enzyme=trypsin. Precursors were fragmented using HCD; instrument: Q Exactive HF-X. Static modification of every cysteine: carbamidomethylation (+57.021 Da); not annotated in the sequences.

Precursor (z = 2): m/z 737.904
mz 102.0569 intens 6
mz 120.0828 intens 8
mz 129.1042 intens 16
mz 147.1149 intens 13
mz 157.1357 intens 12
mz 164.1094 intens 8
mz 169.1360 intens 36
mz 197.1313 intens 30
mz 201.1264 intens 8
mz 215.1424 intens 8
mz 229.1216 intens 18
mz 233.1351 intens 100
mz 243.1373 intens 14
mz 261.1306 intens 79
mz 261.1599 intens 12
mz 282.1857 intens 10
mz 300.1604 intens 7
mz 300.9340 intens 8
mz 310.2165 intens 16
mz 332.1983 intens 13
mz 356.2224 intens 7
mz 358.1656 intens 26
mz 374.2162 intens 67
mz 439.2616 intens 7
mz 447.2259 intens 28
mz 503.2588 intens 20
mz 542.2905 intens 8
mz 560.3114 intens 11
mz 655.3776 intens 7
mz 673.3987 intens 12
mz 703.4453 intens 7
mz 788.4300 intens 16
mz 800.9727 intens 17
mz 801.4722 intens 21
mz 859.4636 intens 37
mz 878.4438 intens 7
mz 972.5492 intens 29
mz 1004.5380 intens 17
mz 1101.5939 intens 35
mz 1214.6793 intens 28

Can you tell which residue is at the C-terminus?
K, that is, lysine.

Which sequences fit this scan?
M(ox)LLEIADLIDANK [confident]

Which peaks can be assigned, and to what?
  102.0569 immonium E
  129.1042 y(1)-H2O
  147.1149 y(1)
  197.1313 b(2)-CH4SO
  201.1264 DL-CO internal
  215.1424 LE-CO internal
  229.1216 DL internal
  233.1351 a(2)
  243.1373 LE internal
  261.1306 b(2)
  261.1599 y(2)
  300.1604 IAD internal
  310.2165 b(3)-CH4SO
  332.1983 y(3)
  356.2224 LLE internal
  374.2162 b(3)
  439.2616 b(4)-CH4SO
  447.2259 y(4)
  503.2588 b(4)
  560.3114 y(5)
  673.3987 y(6)
  788.4300 y(7)
  859.4636 y(8)
  972.5492 y(9)
  1101.5939 y(10)
  1214.6793 y(11)